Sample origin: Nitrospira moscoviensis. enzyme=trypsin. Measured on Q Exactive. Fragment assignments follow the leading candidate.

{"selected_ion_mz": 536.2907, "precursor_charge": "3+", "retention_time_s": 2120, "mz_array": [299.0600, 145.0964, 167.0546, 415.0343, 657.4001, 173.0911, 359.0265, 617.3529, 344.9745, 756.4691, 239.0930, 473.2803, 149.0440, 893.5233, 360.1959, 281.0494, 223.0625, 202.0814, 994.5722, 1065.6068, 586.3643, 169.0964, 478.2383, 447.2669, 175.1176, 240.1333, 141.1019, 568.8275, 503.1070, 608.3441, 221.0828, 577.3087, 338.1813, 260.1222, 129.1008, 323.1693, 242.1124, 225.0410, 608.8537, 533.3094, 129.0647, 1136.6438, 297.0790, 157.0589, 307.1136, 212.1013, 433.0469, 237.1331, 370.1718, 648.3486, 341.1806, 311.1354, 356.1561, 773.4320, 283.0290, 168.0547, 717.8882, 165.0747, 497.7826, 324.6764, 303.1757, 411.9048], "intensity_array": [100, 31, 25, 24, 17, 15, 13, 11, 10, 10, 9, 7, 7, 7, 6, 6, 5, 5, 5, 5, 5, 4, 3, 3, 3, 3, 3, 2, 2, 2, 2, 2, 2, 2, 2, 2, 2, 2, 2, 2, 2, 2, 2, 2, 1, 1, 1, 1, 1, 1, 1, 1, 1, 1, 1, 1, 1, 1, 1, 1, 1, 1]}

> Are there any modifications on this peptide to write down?
No modification to report.

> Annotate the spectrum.
* 175.1176 = y1 +R
* 303.1757 = y3 +AG
* 360.1959 = y4 +G
* 473.2803 = y5 +I
* 586.3643 = y6 +I
* 657.4001 = y7 +A
* 756.4691 = y8 +V
* 893.5233 = y9 +H
* 447.2669 = y9^2
* 994.5722 = y10 +T
* 1065.6068 = y11 +A
* 533.3094 = y11^2
* 1136.6438 = y12 +A
* 568.8275 = y12^2
* 617.3529 = y13^2 +P
* 717.8882 = y15^2 +SN
* 173.0911 = b2 +TA
* 260.1222 = b3 +S
* 608.3441 = y13-H2O^2
* 242.1124 = b3-H2O
* 356.1561 = b4-H2O
* 145.0964 = a2
* 240.1333 = int PAA
* 338.1813 = int THV
* 341.1806 = int PAAT
* 370.1718 = int ASNP
* 478.2383 = int PAATH
* 577.3087 = int PAATHV

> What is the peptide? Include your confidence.
TASNPAATHVAIIGAGR (prob. 99%)

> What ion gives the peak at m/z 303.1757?
m/z 303.1757 is due to y3, that is, the last 3 residues (AGR), charge 1+.

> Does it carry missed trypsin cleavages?
No missed sites.